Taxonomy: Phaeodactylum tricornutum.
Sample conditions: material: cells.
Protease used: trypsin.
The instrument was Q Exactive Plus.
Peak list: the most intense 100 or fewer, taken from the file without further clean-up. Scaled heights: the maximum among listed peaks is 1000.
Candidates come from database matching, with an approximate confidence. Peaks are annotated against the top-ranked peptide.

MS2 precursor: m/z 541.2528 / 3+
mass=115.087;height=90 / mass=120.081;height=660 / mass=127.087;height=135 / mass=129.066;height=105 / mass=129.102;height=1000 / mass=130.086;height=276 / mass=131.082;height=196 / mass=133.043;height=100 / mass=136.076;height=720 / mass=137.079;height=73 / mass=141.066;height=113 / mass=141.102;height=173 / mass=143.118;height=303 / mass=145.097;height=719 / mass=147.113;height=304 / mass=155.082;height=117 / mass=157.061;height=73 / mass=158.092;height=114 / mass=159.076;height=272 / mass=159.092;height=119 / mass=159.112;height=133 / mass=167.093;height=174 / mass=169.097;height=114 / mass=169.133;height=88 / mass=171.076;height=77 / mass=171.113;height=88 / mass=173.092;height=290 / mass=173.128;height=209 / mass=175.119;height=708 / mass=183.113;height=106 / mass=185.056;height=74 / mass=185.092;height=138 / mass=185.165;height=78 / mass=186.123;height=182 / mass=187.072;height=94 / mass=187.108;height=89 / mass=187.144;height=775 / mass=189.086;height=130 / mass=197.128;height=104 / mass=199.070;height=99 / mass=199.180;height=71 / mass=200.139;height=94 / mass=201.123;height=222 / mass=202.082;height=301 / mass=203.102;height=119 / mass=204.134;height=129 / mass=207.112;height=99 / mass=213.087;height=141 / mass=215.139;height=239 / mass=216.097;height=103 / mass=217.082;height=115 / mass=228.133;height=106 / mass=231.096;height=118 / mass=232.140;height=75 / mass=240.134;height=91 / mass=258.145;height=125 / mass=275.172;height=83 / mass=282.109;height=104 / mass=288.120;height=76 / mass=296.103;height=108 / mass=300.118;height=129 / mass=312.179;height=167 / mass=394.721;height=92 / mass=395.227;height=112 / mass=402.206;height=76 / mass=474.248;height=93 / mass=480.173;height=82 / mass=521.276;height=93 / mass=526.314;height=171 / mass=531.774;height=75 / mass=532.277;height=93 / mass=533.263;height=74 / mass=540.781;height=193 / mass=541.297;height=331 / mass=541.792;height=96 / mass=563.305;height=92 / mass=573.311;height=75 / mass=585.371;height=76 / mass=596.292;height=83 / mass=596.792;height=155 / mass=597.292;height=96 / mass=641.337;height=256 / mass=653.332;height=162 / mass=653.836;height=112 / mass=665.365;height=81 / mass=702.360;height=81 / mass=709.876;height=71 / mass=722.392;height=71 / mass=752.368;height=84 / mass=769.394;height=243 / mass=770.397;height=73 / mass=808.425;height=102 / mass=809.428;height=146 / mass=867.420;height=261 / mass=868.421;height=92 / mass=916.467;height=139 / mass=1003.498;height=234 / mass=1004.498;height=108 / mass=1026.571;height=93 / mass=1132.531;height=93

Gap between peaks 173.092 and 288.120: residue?
Gap of 115.028 observed, consistent with residue mass 115.027 for aspartate (D).

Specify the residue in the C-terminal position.
It is arginine (R).

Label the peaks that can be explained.
y1 +R: 175.12
y2 +H: 312.18
y4 +TI: 526.31
y5 +D: 641.34
y6 +Q: 769.39
y7 +F: 916.47
y8 +S: 1003.50
y9 +E: 1132.53
b2 +TA: 173.09
b3 +D: 288.12
y1-NH3: 158.09
y6-NH3: 752.37
b2-H2O: 155.08
a2: 145.10
imm(F): 120.08
y6 isotope: 770.40
y8 isotope: 1004.50

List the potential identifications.
1) TADTTESFQDTIHR 99%